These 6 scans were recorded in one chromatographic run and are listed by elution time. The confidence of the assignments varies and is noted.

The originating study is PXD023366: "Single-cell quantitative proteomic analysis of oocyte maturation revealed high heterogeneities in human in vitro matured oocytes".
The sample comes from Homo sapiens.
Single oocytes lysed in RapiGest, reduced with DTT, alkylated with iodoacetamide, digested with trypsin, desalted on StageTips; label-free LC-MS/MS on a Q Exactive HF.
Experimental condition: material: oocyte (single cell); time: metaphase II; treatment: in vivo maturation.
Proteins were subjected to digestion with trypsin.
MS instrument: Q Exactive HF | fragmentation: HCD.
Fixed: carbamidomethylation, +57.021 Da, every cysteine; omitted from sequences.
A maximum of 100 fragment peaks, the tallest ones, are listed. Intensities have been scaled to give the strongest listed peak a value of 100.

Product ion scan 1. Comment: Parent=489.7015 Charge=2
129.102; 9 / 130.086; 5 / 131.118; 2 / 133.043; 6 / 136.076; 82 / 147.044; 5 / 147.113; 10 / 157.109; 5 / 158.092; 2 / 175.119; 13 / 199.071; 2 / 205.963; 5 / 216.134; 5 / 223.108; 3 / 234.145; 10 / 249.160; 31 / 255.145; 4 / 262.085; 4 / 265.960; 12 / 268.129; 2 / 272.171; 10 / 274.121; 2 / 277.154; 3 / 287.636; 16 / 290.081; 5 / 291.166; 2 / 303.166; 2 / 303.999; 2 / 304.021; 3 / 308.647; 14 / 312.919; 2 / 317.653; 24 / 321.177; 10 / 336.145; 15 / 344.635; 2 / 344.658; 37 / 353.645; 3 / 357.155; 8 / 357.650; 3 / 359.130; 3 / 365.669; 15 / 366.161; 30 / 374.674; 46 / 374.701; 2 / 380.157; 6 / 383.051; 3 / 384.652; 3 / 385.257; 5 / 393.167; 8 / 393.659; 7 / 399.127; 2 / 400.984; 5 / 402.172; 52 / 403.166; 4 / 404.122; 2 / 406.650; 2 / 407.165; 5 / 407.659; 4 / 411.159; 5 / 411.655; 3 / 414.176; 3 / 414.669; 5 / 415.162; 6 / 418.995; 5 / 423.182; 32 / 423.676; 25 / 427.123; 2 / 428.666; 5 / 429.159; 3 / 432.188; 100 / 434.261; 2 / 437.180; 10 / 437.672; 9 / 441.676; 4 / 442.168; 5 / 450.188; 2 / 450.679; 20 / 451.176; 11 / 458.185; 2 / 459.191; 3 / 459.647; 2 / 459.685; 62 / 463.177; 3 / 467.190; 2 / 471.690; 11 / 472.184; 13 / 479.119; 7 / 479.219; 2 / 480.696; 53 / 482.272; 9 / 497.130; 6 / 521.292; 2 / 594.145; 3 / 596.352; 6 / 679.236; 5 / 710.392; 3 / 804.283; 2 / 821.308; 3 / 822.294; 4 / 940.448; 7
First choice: DDNPNLPR and a calcium ion in place of two protons (+37.947 Da), position not fixed by the fragments
How sure: possible, 40%
Interpreted peaks:
175.119 → y1
272.171 → y2
385.257 → y3
596.352 → y5
710.392 → y6
383.051 → b3
594.145 → b5
804.283 → b7
157.109 → y1-H2O
158.092 → y1-NH3
255.145 → y2-NH3
482.272 → y4-NH3
480.696 → precursor-H2O++

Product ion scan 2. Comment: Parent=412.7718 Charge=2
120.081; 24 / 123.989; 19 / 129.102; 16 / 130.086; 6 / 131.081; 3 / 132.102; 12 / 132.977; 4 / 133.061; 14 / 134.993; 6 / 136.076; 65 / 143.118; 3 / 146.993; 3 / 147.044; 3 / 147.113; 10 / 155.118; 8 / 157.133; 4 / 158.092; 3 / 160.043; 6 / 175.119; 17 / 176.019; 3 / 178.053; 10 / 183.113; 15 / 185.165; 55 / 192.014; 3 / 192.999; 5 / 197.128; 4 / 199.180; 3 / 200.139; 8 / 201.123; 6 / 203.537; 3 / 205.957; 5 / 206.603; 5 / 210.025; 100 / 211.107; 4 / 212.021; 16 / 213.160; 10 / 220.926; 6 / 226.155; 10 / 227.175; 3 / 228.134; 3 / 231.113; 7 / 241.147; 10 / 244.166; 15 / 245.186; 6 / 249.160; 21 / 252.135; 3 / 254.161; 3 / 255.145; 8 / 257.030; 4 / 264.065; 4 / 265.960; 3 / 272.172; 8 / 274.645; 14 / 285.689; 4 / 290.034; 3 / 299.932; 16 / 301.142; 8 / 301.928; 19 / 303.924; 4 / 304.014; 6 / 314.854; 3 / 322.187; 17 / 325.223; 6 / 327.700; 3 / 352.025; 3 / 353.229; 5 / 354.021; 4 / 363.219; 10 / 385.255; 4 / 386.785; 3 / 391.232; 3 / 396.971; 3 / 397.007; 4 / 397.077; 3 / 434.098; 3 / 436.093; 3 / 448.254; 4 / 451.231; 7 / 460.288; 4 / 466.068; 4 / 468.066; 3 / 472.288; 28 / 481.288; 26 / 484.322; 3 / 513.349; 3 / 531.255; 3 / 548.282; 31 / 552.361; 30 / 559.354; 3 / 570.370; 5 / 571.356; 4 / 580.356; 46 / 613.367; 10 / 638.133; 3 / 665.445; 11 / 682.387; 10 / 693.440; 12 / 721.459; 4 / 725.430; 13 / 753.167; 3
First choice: no peptide assigned

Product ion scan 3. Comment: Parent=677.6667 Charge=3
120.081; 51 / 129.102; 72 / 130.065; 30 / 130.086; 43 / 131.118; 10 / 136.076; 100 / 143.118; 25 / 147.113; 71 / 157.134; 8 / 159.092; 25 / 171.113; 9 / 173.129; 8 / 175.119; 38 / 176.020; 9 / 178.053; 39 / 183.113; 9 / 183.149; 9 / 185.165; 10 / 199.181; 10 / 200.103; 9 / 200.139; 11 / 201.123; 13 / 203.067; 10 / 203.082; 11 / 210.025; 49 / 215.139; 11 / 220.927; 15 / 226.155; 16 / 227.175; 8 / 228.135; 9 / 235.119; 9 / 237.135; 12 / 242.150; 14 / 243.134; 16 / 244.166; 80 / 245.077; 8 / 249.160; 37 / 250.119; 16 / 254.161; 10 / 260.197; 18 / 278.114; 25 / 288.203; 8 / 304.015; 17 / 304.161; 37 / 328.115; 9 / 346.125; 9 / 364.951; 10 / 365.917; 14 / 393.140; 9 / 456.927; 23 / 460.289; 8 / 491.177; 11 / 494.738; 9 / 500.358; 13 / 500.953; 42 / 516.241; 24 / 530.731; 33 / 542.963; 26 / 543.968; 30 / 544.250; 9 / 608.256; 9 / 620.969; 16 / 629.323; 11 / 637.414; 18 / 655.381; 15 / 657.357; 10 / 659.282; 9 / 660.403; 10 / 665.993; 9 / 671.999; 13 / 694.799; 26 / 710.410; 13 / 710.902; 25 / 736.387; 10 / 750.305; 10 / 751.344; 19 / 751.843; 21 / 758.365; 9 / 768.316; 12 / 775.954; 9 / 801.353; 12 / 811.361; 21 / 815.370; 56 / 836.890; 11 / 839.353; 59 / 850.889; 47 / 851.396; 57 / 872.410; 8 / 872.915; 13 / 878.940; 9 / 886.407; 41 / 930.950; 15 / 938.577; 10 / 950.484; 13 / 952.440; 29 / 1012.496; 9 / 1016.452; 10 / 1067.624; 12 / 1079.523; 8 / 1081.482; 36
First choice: AVGPHQFLGDQEAIQAAIK + a calcium ion in place of two protons (+37.947 Da) (site open)
How sure: probable, 90%
Organism: Homo sapiens
Interpreted peaks:
147.113 → y1
260.197 → y2
930.950 → y17++
620.969 → y17+++
171.113 → b2
228.135 → b3
530.731 → b10++
659.282 → b12++
694.799 → b13++
751.344 → b14++
815.370 → b15++
850.889 → b16++
886.407 → b17++
129.102 → y1-H2O
130.086 → y1-NH3
143.118 → a2
200.139 → a3
671.999 → precursor-NH3+++
120.081 → imm F
751.843 → b14++ M+1
851.396 → b16++ M+1

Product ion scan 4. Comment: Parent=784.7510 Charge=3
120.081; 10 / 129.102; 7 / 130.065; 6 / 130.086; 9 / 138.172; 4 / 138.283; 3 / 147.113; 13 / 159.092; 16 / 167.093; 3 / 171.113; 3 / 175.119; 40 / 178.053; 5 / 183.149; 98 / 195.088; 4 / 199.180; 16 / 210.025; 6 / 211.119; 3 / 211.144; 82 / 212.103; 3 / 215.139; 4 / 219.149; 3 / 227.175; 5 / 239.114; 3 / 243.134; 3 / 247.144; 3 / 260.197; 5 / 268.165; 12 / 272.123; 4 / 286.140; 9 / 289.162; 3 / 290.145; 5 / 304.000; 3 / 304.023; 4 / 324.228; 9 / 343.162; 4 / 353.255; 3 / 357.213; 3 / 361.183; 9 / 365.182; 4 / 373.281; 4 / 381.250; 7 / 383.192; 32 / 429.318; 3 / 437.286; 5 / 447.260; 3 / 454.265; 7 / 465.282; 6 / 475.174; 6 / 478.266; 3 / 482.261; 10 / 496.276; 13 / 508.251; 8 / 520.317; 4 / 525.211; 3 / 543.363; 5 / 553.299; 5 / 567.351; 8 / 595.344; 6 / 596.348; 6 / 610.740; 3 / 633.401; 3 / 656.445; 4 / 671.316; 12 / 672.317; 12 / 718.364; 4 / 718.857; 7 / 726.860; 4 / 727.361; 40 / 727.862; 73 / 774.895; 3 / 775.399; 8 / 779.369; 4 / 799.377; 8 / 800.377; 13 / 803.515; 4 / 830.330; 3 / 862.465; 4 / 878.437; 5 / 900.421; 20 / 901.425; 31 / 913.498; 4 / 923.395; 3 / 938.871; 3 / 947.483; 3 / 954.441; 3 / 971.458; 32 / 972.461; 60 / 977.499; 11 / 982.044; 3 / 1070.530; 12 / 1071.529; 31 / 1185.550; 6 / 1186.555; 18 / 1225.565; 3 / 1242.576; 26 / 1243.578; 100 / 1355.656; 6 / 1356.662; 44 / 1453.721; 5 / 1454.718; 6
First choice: no reliable match

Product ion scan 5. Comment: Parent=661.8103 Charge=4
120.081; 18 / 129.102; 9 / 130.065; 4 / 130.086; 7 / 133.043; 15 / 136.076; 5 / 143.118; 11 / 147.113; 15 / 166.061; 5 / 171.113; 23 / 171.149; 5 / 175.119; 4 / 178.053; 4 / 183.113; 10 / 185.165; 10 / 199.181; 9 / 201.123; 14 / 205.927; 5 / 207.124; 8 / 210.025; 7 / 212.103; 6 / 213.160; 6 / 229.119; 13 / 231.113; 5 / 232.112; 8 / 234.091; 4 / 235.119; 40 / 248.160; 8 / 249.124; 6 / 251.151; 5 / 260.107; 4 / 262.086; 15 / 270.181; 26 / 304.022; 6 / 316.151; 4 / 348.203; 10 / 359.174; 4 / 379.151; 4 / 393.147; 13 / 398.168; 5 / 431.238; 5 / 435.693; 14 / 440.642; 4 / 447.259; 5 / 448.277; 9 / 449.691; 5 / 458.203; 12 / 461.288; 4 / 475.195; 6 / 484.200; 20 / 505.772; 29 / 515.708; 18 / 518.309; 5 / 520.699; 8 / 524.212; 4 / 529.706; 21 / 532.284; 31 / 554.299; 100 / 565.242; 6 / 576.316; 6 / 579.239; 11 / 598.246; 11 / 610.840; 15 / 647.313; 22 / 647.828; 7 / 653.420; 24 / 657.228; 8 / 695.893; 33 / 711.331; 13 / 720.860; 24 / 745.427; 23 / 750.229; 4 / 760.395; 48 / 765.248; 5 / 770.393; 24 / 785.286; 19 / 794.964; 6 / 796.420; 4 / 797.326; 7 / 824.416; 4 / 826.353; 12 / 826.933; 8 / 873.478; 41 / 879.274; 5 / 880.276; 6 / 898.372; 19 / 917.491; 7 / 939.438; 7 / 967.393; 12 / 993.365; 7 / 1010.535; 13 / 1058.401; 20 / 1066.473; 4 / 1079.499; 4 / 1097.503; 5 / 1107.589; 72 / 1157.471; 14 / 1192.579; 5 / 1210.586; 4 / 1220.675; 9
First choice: LDPNGEAEILVFGRPSYQEDTIK + an iron(III) ion in place of three protons (+52.911 Da) (site open)
How sure: possible, 40%
Interpreted peaks:
147.113 → y1
720.860 → y12++
770.393 → y13++
826.933 → y14++
229.119 → b2
750.229 → b7
879.274 → b8
129.102 → y1-H2O
130.086 → y1-NH3
201.123 → a2
120.081 → imm F
136.076 → imm Y

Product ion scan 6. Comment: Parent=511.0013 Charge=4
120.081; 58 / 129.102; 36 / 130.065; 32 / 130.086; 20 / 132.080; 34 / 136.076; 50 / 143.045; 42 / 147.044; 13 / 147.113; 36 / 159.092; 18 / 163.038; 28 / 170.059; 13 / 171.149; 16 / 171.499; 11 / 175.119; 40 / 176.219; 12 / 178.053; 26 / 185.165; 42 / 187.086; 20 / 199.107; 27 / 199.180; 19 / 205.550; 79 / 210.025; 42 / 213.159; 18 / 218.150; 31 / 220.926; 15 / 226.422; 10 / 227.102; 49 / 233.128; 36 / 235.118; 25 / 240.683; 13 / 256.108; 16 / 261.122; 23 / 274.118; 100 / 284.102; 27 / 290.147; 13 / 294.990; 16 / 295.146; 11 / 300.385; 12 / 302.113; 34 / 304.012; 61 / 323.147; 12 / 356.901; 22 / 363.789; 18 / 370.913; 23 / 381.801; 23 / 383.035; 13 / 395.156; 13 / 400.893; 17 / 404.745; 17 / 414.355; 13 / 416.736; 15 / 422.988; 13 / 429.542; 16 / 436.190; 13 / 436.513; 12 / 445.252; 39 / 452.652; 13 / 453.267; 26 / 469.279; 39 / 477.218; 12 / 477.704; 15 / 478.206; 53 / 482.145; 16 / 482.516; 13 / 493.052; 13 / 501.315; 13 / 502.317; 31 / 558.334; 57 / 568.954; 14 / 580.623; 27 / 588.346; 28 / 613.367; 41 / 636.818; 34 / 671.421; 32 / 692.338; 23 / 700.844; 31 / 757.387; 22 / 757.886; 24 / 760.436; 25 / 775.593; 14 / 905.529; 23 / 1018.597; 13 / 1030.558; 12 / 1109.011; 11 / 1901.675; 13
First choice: DWPELQDDIPHILAQAR, carrying an aluminium ion in place of three protons (+23.958 Da) at an undetermined site
How sure: probable, 90%
Organism: Homo sapiens
Interpreted peaks:
175.119 → y1
445.252 → y4
558.334 → y5
671.421 → y6
404.745 → y7++
905.529 → y8
453.267 → y8++
636.818 → y11++
700.844 → y12++
757.387 → y13++
580.623 → y15+++
302.113 → b2
692.338 → y12-NH3++
284.102 → b2-H2O
274.118 → a2
159.092 → imm W
757.886 → y13++ M+1